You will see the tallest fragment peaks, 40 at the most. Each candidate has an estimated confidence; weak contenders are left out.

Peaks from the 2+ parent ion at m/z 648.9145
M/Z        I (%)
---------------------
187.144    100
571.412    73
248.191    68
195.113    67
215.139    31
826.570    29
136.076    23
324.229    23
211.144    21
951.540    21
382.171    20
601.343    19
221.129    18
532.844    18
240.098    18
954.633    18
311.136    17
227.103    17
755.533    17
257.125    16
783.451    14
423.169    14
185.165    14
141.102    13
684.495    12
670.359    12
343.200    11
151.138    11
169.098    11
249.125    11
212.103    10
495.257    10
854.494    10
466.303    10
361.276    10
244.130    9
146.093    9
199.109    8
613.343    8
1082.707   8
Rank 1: TLQQAAIPLLPK(+4.03), 99%
Chemical formula: C60H101[2H]4N15O16; Calculated mass: 1295.8115 Da; Error: +2.3 ppm; Cleavages seen: 9 of 11; Source protein: Neurotrypsin (PRSS12, P56730); Protein positions: 780-791; Protein's organism: Homo sapiens; Order not fixed by the main ion series: T1-L2, P8-L9
Ion assignments: y1 = 151.14; y2 = 248.19; y3 = 361.28; y5 = 571.41; y6 = 684.50; y7 = 755.53; y8 = 826.57; y9 = 954.63; b2 = 215.14; b3 = 343.20; a2 = 187.14; int. IP = 211.14; int. QQ = 257.13; int. IPL = 324.23

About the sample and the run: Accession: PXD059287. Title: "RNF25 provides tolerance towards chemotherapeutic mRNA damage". The biological material was derived from Homo sapiens. Conditions of this sample: strain: HAP1; material: cells; dose: 5 µM; time: 4 hours; extract: diGly (ubiquitin remnant) peptide enrichment. Digested with trypsin. How were the spectra acquired? On Q Exactive Plus, using HCD.